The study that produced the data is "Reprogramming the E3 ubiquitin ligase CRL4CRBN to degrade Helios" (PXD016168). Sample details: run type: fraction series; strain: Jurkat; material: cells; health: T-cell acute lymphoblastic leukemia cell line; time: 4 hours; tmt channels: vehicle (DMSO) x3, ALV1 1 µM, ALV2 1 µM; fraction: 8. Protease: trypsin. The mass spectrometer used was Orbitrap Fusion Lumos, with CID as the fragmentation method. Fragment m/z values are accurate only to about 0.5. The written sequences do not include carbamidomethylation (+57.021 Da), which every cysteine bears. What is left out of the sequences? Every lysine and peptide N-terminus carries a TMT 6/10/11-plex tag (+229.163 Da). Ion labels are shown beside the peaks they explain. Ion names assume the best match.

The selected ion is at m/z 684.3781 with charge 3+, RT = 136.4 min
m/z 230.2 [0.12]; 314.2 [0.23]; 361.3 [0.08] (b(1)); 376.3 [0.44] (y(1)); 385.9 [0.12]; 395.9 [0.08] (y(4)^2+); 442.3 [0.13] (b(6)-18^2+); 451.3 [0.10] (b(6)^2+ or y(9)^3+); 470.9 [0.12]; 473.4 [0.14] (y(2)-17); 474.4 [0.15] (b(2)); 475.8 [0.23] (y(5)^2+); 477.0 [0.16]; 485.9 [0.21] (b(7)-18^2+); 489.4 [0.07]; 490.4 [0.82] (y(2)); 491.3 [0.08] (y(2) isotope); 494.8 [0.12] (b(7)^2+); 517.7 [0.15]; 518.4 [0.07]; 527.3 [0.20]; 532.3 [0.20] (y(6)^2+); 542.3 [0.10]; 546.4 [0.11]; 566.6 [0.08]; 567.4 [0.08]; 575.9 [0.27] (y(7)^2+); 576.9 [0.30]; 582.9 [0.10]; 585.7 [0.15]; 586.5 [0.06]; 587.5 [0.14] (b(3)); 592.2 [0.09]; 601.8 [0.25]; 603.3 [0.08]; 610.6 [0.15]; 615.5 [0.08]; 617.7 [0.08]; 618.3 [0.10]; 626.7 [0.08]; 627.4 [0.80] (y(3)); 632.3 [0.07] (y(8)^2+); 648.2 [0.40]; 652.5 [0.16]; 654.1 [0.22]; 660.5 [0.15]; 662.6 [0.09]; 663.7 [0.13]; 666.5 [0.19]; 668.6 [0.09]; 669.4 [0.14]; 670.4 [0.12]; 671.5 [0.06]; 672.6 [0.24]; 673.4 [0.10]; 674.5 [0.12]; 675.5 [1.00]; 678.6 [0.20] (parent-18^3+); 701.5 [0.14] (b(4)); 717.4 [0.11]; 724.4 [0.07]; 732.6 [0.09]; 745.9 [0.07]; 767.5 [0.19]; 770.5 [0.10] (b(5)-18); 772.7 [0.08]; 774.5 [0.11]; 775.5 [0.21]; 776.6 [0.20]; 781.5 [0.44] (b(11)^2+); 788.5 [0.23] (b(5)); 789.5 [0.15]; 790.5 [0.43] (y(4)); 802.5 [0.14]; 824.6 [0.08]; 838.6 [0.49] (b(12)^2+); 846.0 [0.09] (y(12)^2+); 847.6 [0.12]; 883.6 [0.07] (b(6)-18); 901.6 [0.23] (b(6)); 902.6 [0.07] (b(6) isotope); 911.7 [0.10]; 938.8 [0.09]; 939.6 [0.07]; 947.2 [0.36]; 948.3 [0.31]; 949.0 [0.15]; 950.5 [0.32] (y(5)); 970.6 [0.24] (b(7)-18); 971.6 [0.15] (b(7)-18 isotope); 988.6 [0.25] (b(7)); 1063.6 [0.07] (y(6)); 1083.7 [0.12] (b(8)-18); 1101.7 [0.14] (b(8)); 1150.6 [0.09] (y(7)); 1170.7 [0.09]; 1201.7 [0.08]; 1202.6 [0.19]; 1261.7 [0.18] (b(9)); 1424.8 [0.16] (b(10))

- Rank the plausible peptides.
  MILNSLSLCYHNK (confidence 0.99)

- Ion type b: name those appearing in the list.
  b1, b2, b3, b4, b5, b6, b7, b8, b9, b10, b11 and b12.

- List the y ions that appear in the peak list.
  y1, y2, y3, y4, y5, y6, y7, y8 and y12.

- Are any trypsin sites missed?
  Missed cleavages: none.

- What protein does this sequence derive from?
  tRNA-dihydrouridine(20) synthase [NAD(P)+]-like (DUS2, Q9NX74), residues 1 to 13.